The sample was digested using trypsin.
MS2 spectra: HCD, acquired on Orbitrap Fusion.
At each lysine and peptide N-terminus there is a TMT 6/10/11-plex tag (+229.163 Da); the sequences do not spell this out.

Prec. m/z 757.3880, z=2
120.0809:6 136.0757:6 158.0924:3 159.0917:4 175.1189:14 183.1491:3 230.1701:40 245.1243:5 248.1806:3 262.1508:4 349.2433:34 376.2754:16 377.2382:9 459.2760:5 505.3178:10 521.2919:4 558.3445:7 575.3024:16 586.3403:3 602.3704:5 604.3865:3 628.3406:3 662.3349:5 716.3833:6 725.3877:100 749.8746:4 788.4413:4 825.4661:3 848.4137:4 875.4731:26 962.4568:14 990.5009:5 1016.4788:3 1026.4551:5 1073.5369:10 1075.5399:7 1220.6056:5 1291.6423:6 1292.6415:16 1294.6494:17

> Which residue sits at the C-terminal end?
Arginine (R)

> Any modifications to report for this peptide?
Yes. Reportable: oxidation on M2.

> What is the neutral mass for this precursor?
Using (m/z − 1.00728) × 2, the mass is 1512.761 Da.

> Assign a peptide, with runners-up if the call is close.
FM(+15.99)DSWNLISR (0.99)

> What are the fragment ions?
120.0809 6 immonium F
136.0757 6 none
158.0924 3 y(1)-NH3
159.0917 4 immonium W
175.1189 14 y(1)
183.1491 3 none
230.1701 40 tag ion
245.1243 5 y(2)-NH3
248.1806 3 none
262.1508 4 y(2)
349.2433 34 a(1)
376.2754 16 none
377.2382 9 b(1)
459.2760 5 none
505.3178 10 none
521.2919 4 none
558.3445 7 none
575.3024 16 b(3)-CH4SO
586.3403 3 none
602.3704 5 none
604.3865 3 none
628.3406 3 none
662.3349 5 b(4)-CH4SO
716.3833 6 none
725.3877 100 precursor-CH4SO++
749.8746 4 none
788.4413 4 y(6)
825.4661 3 none
848.4137 4 b(5)-CH4SO
875.4731 26 y(7)
962.4568 14 b(6)-CH4SO
990.5009 5 y(8)
1016.4788 3 none
1026.4551 5 b(6)
1073.5369 10 y(9)-CH4SO
1075.5399 7 b(7)-CH4SO
1220.6056 5 none
1291.6423 6 none
1292.6415 16 none
1294.6494 17 none

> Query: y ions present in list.
y1, y2, y6, y7 and y8.

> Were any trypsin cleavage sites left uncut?
No, none.